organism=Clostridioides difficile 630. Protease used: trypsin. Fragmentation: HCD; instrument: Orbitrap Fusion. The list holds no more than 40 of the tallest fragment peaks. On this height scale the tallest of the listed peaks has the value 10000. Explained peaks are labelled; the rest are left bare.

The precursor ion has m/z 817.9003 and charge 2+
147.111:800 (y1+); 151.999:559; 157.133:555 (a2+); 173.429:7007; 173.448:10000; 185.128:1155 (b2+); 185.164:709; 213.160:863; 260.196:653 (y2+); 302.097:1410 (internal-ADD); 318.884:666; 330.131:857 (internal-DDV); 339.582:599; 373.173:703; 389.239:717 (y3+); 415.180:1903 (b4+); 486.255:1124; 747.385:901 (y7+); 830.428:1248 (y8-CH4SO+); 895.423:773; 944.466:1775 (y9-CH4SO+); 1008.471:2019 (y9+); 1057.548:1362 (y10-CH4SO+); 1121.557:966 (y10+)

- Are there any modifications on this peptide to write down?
  Yes, this peptide has oxidation on M8.

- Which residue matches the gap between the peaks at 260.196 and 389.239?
  The step is 129.043; glutamate (E) has residue mass 129.043 and matches it.

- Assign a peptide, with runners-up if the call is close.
  LADDVLNM[+15.9949]GTAEEIK
How sure: 0.99

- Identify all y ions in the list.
  y1, y2, y3, y7, y9 and y10.

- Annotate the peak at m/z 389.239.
  The annotation at m/z 389.239 is y3+, which stands for the last 3 residues (EIK), charge 1+.